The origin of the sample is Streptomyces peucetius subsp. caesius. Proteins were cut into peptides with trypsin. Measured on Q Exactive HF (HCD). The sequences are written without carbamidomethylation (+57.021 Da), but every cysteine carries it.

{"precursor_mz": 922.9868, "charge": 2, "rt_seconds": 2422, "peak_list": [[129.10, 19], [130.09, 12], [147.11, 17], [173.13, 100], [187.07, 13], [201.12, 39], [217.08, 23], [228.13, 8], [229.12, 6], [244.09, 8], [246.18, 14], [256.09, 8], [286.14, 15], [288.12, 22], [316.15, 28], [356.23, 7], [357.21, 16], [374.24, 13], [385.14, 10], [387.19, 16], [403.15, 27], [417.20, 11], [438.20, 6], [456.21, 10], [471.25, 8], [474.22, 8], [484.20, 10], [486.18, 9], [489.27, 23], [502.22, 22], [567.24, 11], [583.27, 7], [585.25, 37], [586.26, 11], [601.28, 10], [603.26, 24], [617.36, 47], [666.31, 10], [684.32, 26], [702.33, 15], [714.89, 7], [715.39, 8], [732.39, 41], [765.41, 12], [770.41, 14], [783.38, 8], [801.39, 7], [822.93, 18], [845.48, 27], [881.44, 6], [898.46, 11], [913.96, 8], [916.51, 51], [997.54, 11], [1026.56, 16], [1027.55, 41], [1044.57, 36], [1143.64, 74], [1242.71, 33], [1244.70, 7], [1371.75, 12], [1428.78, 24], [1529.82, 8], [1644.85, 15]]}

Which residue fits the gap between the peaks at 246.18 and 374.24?
Difference 128.06, in line with glutamine (Q) (residue mass 128.06).

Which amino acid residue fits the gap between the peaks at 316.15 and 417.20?
The difference is 101.05, which corresponds to threonine (T), residue mass 101.05.

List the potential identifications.
TVDTGEVVQAIDKDQVK (confidence 99%)

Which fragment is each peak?
147.11 y1 +K
246.18 y2 +V
374.24 y3 +Q
489.27 y4 +D
617.36 y5 +K
732.39 y6 +D
845.48 y7 +I
916.51 y8 +A
1044.57 y9 +Q
1143.64 y10 +V
1242.71 y11 +V
1371.75 y12 +E
1428.78 y13 +G
714.89 y13^2+
1529.82 y14 +T
765.41 y14^2+
1644.85 y15 +D
822.93 y15^2+
201.12 b2 +TV
316.15 b3 +D
417.20 b4 +T
474.22 b5 +G
603.26 b6 +E
702.33 b7 +V
129.10 y1-H2O
130.09 y1-NH3
356.23 y3-H2O
357.21 y3-NH3
471.25 y4-H2O
1026.56 y9-H2O
1027.55 y9-NH3
456.21 b5-H2O
585.25 b6-H2O
684.32 b7-H2O
783.38 b8-H2O
173.13 a2
187.07 internal GE
217.08 internal DT
228.13 internal VQ
229.12 internal EV
244.09 internal DQ
286.14 internal GEV
288.12 internal TGE
387.19 internal TGEV
403.15 internal DTGE
715.39 y13^2+ isotope

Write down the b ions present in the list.
b2, b3, b4, b5, b6 and b7.